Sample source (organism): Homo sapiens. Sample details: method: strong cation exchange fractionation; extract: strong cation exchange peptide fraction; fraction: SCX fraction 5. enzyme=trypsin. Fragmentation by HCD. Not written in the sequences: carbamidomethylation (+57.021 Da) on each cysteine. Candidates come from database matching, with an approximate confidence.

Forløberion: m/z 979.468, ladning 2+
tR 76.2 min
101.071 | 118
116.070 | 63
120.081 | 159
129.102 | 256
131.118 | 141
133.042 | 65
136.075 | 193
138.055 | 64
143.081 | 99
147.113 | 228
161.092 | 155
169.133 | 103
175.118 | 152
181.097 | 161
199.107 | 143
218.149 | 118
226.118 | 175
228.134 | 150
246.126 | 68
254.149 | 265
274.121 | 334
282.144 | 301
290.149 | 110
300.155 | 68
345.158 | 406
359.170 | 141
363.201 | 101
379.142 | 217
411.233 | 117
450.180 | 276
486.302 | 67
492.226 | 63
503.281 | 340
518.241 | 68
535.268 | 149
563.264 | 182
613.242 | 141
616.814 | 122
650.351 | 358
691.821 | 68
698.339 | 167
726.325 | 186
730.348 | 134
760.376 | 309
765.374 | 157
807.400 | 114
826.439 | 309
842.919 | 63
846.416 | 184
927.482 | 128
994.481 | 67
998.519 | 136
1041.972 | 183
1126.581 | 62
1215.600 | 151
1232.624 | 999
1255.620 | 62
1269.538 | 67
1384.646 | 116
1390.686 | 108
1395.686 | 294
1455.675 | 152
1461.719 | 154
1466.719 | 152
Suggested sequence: LCAFAYPNQKDFPSTAK
Certainty: 0.90
Modifications: only the fixed ones
Elemental formula: C89H132N22O26S
Calculated mass: 1956.9404 Da
Matched intensity: 56%
Backbone bonds with an ion: 10 of 16
Protein match: Developmental pluripotency-associated protein 4 (DPPA4, Q7L190)
Protein positions: 121-137
Protein's organism: Homo sapiens
Residues whose order the peaks leave open: L1-C2, P7-K10, P13-T15
Peak assignments: y(11)+ at 1232.624; b(3)+ at 345.158; y(6)+ at 650.351; y(5)+ at 503.281; b(2)+ at 274.121; y(12)+ at 1395.686; internal CAFA at 450.180; y(1)-H2O+ at 129.102; y(1)+ at 147.113; internal CAF at 379.142; imm. Y at 136.075; b(6)+ at 726.325; b(5)+ at 563.264; imm. F at 120.081; y(7)+ at 765.374; y(13)+ at 1466.719; b(12)+ at 1455.675; y(11)-NH3+ at 1215.600; a(5)+ at 535.268; internal PNQKDF at 730.348; y(11)++ at 616.814; y(2)+ at 218.149; imm. Q at 101.071; y(14)++ at 807.400; internal AFA at 290.149; a(2)+ at 246.126; imm. C(cam) at 133.042; y(15)++ at 842.919; b(4)+ at 492.226